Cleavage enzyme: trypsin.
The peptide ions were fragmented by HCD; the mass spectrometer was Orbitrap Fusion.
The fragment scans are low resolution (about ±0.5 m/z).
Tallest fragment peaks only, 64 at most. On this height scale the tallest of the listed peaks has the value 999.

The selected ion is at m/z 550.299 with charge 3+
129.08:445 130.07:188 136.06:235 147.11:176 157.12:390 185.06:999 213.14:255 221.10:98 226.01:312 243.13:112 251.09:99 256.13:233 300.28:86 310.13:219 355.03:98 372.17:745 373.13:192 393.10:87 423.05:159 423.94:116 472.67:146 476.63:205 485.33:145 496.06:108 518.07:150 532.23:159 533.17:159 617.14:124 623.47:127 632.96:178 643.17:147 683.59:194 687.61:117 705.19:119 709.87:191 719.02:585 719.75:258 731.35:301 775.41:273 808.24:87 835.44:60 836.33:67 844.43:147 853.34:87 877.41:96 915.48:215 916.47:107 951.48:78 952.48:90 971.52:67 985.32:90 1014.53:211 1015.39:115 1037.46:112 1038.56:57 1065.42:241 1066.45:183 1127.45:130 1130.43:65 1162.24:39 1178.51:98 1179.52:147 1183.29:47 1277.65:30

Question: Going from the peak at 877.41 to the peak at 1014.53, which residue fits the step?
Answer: Subtraction gives 137.12, which matches the residue mass of histidine (H) (137.06).

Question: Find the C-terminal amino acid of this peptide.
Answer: It is lysine (K).

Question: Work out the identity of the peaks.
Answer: 129.08 [y1-H2O]; 136.06 [immonium Y]; 147.11 [y1]; 185.06 [a2]; 213.14 [b2]; 243.13 [y4++]; 256.13 [a3]; 300.28 [y5++]; 372.17 [y3]; 373.13 [y3 M+1]; 485.33 [y4]; 632.96 [y10++]; 683.59 [y11++]; 719.02 [y12++]; 775.41 [y13++]; 877.41 [y7]; 1014.53 [y8]; 1015.39 [y8 M+1]; 1127.45 [y9]; 1277.65 [b11]

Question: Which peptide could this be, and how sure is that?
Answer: VLATHLHYDNIPQK (confidence 99%)

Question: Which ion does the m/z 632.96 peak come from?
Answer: At m/z 632.96: y10++, corresponding to the last 10 residues (HLHYDNIPQK), charge 2+.

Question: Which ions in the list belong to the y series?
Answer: y1, y3, y4, y5, y7, y8, y9, y10, y11, y12 and y13.

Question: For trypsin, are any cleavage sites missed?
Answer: None were missed.